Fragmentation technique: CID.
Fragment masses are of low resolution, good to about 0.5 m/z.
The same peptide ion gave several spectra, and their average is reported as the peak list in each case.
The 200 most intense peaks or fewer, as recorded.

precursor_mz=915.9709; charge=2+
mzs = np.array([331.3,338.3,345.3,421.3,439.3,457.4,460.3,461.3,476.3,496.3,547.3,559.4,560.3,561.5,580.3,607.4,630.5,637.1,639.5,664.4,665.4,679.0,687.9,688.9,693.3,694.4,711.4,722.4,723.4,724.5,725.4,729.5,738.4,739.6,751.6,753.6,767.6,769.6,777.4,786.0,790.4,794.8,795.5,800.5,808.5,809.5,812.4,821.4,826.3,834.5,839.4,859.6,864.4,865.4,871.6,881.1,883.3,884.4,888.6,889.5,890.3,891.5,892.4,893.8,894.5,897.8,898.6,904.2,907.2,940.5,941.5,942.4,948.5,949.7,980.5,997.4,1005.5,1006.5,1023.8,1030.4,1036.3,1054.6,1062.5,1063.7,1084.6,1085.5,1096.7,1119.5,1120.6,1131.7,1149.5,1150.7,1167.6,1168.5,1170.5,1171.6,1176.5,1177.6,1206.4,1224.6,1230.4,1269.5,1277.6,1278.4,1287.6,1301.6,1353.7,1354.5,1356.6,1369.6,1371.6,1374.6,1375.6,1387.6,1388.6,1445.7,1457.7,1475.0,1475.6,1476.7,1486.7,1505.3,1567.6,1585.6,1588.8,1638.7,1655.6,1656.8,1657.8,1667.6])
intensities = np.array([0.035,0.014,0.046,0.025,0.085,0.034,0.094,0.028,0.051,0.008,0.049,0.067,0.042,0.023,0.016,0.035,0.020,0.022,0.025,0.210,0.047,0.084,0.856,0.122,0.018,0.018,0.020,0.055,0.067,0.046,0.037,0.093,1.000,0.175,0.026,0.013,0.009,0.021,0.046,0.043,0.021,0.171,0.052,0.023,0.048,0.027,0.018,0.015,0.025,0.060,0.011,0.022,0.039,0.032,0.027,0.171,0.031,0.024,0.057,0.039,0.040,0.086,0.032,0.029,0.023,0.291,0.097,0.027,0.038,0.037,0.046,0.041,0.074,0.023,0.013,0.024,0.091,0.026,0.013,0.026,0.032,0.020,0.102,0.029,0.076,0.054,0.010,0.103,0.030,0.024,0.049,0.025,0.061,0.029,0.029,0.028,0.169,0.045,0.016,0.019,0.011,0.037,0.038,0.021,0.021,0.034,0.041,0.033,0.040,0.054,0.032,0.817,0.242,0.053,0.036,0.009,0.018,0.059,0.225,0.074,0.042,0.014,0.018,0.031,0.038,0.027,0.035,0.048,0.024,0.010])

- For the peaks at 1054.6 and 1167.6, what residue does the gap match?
  The residue matching the gap of 113.0 is leucine or isoleucine (L/I), residue mass 113.1.

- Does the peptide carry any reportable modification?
  No modification to report.

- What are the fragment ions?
  345.3 [y3], 460.3 [y4], 607.4 [y5], 664.4 [y6], 777.4 [y7], 834.5 [y8], 891.5 [y9], 948.5 [y10], 1005.5 [y11], 1062.5 [y12], 1119.5 [y13], 1176.5 [y14], 1277.6 [y15], 1374.6 [y16], 687.9 [y16^2], 1475.6 [y17], 738.4 [y17^2], 1588.8 [y18], 794.8 [y18^2], 826.3 [b9], 883.3 [b10], 940.5 [b11], 997.4 [b12], 1054.6 [b13], 1167.6 [b14], 1224.6 [b15], 1371.6 [b16], 1486.7 [b17], 1656.8 [b19], 1356.6 [y16-H2O], 679.0 [y16-H2O^2], 729.5 [y17-H2O^2], 439.3 [b4-H2O], 808.5 [b9-H2O], 1149.5 [b14-H2O], 1353.7 [b16-H2O], 1638.7 [b19-H2O], 461.3 [y4 isotope], 665.4 [y6 isotope], 809.5 [b9-H2O isotope], 892.4 [y9 isotope], 1006.5 [y11 isotope], 1063.7 [y12 isotope], 1120.6 [y13 isotope], 1150.7 [b14-H2O isotope], 1168.5 [b14 isotope], 1177.6 [y14 isotope], 1278.4 [y15 isotope], 1354.5 [b16-H2O isotope], 1375.6 [y16 isotope], 1476.7 [y17 isotope], 1657.8 [b19 isotope]

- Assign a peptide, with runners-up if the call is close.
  {"ELITPTGGGGGGGLGFDVAR": 0.99}

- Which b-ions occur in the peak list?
  b9, b10, b11, b12, b13, b14, b15, b16, b17 and b19.